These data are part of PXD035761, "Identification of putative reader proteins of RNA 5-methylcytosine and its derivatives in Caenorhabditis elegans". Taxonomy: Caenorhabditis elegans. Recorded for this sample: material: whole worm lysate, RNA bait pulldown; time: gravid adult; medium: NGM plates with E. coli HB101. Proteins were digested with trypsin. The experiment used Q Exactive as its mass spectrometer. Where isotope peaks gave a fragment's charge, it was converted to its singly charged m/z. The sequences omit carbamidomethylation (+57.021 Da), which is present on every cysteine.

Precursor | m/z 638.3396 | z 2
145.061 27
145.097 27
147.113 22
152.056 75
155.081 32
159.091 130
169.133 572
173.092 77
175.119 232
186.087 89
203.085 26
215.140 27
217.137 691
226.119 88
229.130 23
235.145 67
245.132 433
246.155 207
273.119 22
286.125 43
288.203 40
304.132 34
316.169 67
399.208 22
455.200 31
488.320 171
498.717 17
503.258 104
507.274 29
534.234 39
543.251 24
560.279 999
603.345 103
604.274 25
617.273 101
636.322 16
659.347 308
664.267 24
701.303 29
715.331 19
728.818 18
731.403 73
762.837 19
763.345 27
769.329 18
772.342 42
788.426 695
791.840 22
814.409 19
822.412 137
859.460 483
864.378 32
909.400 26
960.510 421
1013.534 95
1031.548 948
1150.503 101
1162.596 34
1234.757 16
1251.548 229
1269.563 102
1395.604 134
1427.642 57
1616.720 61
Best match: LMATAGQDSILR
Probability: 0.99
Modifications: none
Molecular formula: C53H94N16O18S
Calculated monoisotopic mass: 1274.6653 Da
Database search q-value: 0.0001
Species: Caenorhabditis elegans
Neutral mass: 1274.665 Da
Residues the ladder does not order: S9-I10
Matched peaks: 1031.548 = y10; 788.426 = y7; 217.137 = a2; 859.460 = y8; 245.132 = b2; 960.510 = y9; 175.119 = y1; 488.320 = y4; 603.345 = y5; 1013.534 = y10-H2O; 186.087 = int(GQ); 173.092 = int(AT); 731.403 = y6; 316.169 = b3; 288.203 = y2; 304.132 = int(MAT); 1162.596 = y11; 155.081 = int(AT-H2O); 507.274 = y10-H2O²⁺; 145.097 = int(AT-CO); 203.085 = int(MA); 399.208 = b4-H2O